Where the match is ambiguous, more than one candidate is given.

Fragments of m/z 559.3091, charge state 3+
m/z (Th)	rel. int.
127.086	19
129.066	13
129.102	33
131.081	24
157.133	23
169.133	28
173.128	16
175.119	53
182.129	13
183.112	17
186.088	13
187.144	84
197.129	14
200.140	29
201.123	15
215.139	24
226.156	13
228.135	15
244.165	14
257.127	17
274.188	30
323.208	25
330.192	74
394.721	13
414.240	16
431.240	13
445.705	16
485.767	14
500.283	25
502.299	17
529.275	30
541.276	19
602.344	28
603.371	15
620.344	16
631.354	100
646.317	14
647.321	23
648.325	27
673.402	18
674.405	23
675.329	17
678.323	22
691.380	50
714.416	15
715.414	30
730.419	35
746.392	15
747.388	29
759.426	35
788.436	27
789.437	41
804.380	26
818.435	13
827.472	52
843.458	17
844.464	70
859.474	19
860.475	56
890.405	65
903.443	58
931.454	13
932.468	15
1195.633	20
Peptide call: SAPPKPAEAPVSLQQR (very likely)
Chemical formula: C73H122N22O23 | Calculated monoisotopic mass: 1674.9053 Da | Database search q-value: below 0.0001 | Protein: Histone-like protein Rv3852 (hns, I6YHB0)
Interpreted peaks: {"131.081": "a2+", "175.119": "y1+", "228.135": "a3+", "323.208": "int(PPK)", "414.240": "y7++", "431.240": "y3+", "620.344": "int(PPKPAE)", "631.354": "y5+", "730.419": "y6+", "759.426": "y14++", "827.472": "y7+", "1195.633": "y11+"}

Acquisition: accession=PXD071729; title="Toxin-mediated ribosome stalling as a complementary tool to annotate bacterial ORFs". Sample source (organism): Mycobacterium tuberculosis H37Rv. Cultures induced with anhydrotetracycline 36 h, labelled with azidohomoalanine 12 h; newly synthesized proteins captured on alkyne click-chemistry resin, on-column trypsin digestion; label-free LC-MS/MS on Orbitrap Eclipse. Enzymatic digestion was performed using trypsin. The instrument was Orbitrap Eclipse.